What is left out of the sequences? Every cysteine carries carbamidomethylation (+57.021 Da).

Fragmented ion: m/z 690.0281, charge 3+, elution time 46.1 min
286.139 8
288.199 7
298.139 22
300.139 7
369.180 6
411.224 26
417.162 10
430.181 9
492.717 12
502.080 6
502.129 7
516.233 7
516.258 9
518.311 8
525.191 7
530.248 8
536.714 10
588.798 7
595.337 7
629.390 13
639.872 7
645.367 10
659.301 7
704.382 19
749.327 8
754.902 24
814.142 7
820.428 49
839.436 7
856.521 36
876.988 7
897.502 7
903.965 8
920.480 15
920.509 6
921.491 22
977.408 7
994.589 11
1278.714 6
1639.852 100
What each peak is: y2 +IR (288.199), y5 +IVE (629.390), y7 +LN (856.521), y11 (1278.714), y11++ (639.872), y12++ +E (704.382), y13++ +T (754.902), y14 +M (1639.852), y14++ (820.428), y16++ +SI (920.480), b3-H2O (298.139), b4-H2O (411.224), internal GEV (286.139), internal TEGE (417.162)
Candidate sequences: {"DLSIMTEGEVHLNIVEIR": 0.90}
Formula: C89H150N24O30S
Calculated monoisotopic mass: 2067.0670 Da
Share of listed intensity explained: 61%
Backbone bonds with an ion: 8 of 17
Source protein: Small ribosomal subunit protein uS3 (rpsC, B8H4E0)
Location: 90-107
Neutral mass: 2067.062 Da
Order taken from the database: D1-L2, S3-I4, G8-H11, L12-N13, I14-E16, I17-R18

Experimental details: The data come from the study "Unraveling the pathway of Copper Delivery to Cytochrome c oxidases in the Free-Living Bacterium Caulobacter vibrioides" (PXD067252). Origin (species): Caulobacter vibrioides NA1000. Experimental condition: strain: NA1000; material: whole cells. Protease for the digest: trypsin. Instrument for these spectra: timsTOF Pro.